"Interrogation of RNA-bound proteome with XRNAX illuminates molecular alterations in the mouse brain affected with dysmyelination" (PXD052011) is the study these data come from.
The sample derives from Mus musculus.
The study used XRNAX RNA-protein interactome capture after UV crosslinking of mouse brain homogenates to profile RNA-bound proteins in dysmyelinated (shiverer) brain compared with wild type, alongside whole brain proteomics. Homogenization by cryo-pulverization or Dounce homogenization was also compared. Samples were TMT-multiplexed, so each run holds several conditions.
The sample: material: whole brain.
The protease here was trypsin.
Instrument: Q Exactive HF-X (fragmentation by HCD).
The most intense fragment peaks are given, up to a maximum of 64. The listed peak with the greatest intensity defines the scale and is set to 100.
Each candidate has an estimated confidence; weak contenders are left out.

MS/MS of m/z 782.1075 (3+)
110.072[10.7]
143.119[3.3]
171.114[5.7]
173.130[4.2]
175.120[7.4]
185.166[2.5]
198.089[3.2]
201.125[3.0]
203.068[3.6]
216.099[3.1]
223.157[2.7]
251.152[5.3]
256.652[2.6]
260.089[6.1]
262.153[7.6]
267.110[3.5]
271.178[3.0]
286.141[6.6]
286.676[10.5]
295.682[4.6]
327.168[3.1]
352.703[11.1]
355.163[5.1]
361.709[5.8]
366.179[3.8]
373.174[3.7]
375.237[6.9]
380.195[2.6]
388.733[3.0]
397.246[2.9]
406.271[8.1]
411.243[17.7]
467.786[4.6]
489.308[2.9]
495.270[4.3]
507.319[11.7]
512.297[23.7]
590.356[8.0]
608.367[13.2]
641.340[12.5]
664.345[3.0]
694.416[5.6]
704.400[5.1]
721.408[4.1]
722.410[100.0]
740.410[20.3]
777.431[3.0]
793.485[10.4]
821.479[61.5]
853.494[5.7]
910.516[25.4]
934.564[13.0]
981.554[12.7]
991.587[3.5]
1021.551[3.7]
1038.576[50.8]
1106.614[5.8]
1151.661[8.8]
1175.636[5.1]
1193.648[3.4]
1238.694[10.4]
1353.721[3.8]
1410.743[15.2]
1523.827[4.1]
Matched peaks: 175.120 -> y1; 262.153 -> y2; 375.237 -> y3; 512.297 -> y4; 256.652 -> y4^2+; 641.340 -> y5; 740.410 -> y6; 853.494 -> y7; 910.516 -> y8; 981.554 -> y9; 1038.576 -> y10; 1151.661 -> y11; 1238.694 -> y12; 1353.721 -> y13; 1410.743 -> y14; 1523.827 -> y15; 608.367 -> b3; 722.410 -> b4; 821.479 -> b5; 934.564 -> b6; 991.587 -> b7; 1106.614 -> b8; 1193.648 -> b9; 495.270 -> y4-17; 1021.551 -> y10-17; 590.356 -> b3-18; 704.400 -> b4-18; 1175.636 -> b9-18; 793.485 -> a5; 143.119 -> internal LG-28; 171.114 -> internal LG; 173.130 -> internal SL-28; 198.089 -> internal TN-18; 201.125 -> internal SL; 203.068 -> internal DS; 216.099 -> internal TN; 223.157 -> internal HL-28; 251.152 -> internal HL; 260.089 -> internal GDS; 267.110 -> internal EH; 286.141 -> internal LGD; 366.179 -> internal VEH; 373.174 -> internal LGDS; 380.195 -> internal EHL; 110.072 -> imm. H
Possible identities:
  (+304.21)-TTTNVLGDSLGAGIVEHLSR (near certain)
Modifications: a TMTpro tag on the N-terminus; Elemental formula: C94[13C]7H171N27[15N]2O34; Explained intensity: 82%; Species: Mus musculus